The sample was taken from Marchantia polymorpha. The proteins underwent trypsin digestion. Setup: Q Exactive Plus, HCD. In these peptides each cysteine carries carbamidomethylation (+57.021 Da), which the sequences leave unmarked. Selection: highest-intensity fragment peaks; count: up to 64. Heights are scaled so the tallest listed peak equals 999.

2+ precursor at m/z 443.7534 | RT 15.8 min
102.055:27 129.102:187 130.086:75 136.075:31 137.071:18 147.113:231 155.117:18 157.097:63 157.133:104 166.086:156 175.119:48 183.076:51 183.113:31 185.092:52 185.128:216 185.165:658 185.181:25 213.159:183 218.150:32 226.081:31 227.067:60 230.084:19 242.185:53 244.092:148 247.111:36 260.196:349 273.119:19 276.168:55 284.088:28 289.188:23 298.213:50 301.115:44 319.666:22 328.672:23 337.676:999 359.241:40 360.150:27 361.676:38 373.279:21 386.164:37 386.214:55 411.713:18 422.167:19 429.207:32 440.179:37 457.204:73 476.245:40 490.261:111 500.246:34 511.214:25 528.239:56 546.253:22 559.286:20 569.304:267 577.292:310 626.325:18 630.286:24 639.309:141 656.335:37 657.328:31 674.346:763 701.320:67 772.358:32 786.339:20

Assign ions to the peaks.
y1-H2O	129.102
y1-NH3	130.086
y1	147.113
int(PS-CO)	157.097
int(PS)	185.092
a2	185.165
b2	213.159
y2	218.150
int(SNA)	273.119
y3	289.188
y7-H2O++	328.672
y7++	337.676
int(SSNA)	360.150
int(PSSN)	386.164
int(PSSNA)	457.204
y5	490.261
int(PSSNAA)	528.239
y6-H2O	559.286
y6	577.292
y7-H2O	656.335
y7	674.346

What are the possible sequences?
VLPSSNAAK [0.99]

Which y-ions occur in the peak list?
y1, y2, y3, y5, y6 and y7.

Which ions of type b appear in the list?
b2.